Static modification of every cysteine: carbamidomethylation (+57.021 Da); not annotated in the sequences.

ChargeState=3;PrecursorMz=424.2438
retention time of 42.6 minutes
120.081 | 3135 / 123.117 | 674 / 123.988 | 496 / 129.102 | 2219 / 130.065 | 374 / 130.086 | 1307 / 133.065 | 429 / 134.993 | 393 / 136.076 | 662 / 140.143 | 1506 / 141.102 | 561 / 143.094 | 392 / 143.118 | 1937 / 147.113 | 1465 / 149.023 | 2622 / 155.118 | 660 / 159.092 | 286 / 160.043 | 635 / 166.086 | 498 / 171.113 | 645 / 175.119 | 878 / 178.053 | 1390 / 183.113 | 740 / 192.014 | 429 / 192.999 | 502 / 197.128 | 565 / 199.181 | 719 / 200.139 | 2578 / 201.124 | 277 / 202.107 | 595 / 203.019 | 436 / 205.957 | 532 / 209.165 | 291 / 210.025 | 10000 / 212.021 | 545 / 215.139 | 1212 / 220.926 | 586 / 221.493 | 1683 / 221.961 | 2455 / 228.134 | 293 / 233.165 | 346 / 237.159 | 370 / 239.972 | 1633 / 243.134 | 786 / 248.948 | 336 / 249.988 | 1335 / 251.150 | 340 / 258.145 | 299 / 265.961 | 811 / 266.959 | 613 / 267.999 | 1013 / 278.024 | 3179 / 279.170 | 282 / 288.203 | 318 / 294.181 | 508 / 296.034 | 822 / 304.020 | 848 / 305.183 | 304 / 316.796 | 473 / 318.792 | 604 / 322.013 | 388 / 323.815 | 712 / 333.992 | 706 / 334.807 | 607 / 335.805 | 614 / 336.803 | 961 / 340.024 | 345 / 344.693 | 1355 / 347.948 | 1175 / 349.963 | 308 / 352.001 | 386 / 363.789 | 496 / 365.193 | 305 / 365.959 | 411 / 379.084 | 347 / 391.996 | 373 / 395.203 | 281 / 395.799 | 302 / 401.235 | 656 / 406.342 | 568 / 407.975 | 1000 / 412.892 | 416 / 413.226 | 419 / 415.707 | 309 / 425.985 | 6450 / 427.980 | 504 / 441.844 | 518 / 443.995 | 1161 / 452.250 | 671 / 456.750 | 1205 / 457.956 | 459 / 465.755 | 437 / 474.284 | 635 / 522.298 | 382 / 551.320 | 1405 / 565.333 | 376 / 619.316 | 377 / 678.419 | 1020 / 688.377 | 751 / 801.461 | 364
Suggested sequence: NLLEIHGSLFK (99%)
Formula: C59H95N15O16 | Calculated mass: 1269.7081 Da | Share of listed intensity explained: 21% | Cleavages seen: 7 of 10 | Source protein: NAD-dependent protein deacylase sirtuin-5, mitochondrial (SIRT5, Q9NXA8) | Neutral mass: 1269.710 Da | Residues the ladder does not order: N1-L2, G7-L9
Ions assigned:
ion	m/z
F immonium	120.081
y1-H2O	129.102
y1-NH3	130.086
y1	147.113
a2	200.139
b2	228.134
y2	294.181
y6 2+	344.693
y7 2+	401.235
b4-H2O	452.250
y8-H2O 2+	456.750
y8 2+	465.755
y9 2+	522.298
y5	551.320
b5-H2O	565.333
y6	688.377
y7	801.461

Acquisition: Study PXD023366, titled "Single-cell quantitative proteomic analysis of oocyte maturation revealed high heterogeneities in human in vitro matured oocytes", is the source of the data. Species: Homo sapiens. Cleaved with trypsin. Which instrument and fragmentation? Q Exactive HF and HCD.